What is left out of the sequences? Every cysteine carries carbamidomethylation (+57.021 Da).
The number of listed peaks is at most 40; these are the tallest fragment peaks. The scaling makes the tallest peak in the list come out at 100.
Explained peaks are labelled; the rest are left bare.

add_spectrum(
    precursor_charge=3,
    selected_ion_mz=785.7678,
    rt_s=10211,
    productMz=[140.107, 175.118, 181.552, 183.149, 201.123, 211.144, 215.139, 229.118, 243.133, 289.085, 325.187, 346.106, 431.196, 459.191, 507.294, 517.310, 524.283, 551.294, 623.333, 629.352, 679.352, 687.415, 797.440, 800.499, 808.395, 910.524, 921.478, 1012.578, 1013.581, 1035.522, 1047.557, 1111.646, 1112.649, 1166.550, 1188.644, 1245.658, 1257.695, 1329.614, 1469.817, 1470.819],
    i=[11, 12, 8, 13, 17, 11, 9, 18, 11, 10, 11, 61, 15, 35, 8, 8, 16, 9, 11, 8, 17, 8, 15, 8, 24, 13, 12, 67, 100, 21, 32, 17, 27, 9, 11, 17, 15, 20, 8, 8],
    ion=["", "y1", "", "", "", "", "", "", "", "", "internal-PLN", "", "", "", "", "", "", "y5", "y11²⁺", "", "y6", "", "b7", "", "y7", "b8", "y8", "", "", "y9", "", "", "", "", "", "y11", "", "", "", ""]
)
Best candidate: IIAK[Propionyl]GEELLSPLNLEQAAYAR (35%)
Neutral mass: 2354.282 Da

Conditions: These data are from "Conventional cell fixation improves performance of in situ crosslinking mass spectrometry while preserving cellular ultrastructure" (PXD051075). Species in the dataset: Escherichia coli and Homo sapiens. Peptides were generated by digestion with trypsin. The instrument was Orbitrap Eclipse, and the fragmentation method was HCD.